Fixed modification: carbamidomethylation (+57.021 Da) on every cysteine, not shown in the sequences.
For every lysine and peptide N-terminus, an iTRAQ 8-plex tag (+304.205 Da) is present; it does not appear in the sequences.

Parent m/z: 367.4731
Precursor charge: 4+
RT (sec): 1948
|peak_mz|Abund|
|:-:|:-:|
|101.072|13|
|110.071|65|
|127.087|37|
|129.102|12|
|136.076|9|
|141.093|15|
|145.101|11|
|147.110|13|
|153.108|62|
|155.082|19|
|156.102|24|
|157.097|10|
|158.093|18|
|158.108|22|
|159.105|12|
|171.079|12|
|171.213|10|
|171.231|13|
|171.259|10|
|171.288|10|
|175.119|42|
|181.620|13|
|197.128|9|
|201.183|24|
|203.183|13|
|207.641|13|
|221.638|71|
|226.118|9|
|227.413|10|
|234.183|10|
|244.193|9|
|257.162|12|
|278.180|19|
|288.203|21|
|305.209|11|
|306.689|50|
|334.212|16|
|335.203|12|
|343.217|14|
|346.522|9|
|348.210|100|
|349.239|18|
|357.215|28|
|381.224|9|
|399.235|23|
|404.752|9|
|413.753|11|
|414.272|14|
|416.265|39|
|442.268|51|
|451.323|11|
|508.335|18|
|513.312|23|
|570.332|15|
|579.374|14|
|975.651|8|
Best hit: HLGTLAGPQIR (0.99)
Formula: C58[13C]7H111N20[15N]O17
Calculated monoisotopic mass: 1465.8672 Da
Precursor error: -2.7 ppm
Share of listed intensity explained: 60%
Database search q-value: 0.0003
Observed mass: 1465.863 Da
Order taken from the database: none
Assignments:
ion	m/z
b4-H2O²⁺	348.21
b1²⁺	221.64
Imm-H	110.07
b1	442.27
b3²⁺	306.69
y1	175.12
y3	416.27
internal GP-CO	127.09
b4²⁺	357.22
y4	513.31
y3-NH3	399.24
y2	288.20
b2²⁺	278.18
internal GP	155.08
y1-NH3	158.09
y5	570.33
a1	414.27
Imm-Q	101.07
y4²⁺	257.16
b5²⁺	413.75
whole tag	305.21
b5-H2O²⁺	404.75
internal PQ	226.12

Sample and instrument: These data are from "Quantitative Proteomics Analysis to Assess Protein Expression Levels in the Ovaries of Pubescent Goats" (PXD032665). The sample analysed here came from Capra hircus. Sample conditions: strain: Anhui white goat; material: ovary; itraq mix: prepubertal and pubertal ovaries. The sample was digested using trypsin. Tandem mass spectra were obtained on Q Exactive HF.